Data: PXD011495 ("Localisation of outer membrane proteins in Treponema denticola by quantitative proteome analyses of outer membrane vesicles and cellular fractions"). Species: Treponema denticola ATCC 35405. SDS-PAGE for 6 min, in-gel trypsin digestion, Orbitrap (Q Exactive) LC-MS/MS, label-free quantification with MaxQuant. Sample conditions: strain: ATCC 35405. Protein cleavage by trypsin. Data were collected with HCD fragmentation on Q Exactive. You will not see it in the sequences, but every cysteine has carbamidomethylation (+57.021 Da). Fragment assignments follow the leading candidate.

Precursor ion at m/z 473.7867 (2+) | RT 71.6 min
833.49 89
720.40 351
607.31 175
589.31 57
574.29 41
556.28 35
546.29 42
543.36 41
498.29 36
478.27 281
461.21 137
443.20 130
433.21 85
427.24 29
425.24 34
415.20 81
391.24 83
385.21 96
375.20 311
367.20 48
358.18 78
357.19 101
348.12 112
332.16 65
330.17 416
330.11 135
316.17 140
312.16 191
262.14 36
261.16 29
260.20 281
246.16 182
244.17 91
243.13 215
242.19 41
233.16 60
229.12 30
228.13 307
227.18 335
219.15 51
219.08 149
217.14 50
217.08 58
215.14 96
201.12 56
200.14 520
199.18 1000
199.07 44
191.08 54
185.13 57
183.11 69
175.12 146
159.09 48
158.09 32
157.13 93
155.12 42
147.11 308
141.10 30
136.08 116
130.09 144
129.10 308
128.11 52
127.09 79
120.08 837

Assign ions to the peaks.
y1-H2O 129.10; y1-NH3 130.09; y1 147.11; a2 199.18; b2 227.18; y2-H2O 242.19; y2 260.20; internal-LES-H2O 312.16; internal-ESM-H2O 330.11; internal-LES 330.17; internal-SMI 332.16; internal-ESM 348.12; y3 391.24; internal-LESM 461.21; y4 478.27; y5-H2O 589.31; y5 607.31; y6 720.40; y7 833.49

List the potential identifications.
LLLESMIK
ID confidence: 0.99
Could also be: none in contention